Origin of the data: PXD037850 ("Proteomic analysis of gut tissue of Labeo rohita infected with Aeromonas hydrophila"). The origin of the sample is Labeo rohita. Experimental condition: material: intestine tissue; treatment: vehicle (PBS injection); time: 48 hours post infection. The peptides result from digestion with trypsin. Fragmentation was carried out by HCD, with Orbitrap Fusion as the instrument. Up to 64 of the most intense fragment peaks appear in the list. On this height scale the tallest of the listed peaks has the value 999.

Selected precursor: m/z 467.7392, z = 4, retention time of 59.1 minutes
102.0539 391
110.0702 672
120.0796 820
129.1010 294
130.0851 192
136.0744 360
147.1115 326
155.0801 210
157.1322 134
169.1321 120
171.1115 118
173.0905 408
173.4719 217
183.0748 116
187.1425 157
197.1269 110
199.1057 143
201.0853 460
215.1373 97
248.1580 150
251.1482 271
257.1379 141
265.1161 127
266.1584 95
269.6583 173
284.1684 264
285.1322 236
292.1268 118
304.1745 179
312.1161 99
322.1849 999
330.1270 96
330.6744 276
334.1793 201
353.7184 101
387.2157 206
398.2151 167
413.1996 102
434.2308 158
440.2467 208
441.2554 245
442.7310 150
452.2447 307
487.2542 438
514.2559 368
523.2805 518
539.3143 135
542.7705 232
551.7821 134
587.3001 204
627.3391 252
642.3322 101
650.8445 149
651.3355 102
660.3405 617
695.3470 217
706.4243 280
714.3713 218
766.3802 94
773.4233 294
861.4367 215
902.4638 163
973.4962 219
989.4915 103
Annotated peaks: {"imm E": 102.05, "imm H": 110.07, "imm F": 120.08, "y1-H2O": 129.10, "y1-NH3": 130.09, "y1": 147.11, "a2": 157.13, "EA-CO internal": 173.09, "EA-H2O internal": 183.07, "EA internal": 201.09, "y2": 248.16, "LH internal": 251.15, "HF-CO internal": 257.14, "HF internal": 285.13, "b3-H2O": 304.17, "EAE-H2O internal": 312.12, "b3": 322.18, "EAE internal": 330.13, "y6++": 330.67, "y7++": 387.22, "LHF internal": 398.22, "y8-H2O++": 442.73, "y4": 452.24, "y9++": 487.25, "y5": 523.28, "y10-H2O++": 542.77, "y6-H2O": 642.33, "y6": 660.34, "b6": 695.35, "b7": 766.38, "y7": 773.42, "y8": 902.46, "y9": 973.50}
Best match: ALHFPEAEAEIHAGFTK
P(correct): 0.99
Elemental formula: C86H126N22O25 | Precursor mass error: +0.7 ppm | Bond coverage: 11 of 16 | Neutral mass: 1866.928 Da | Residues the ladder does not order: A1-H3, F4-E6, G14-F15
Further peaks fit a co-eluting peptide: VPTLQFSLTEHK (3+, m/z 467.26): b2 197.13, y2 284.17, y4 514.26, b5 539.31, y5 627.34, y6 714.37, y7 861.44, y8 989.49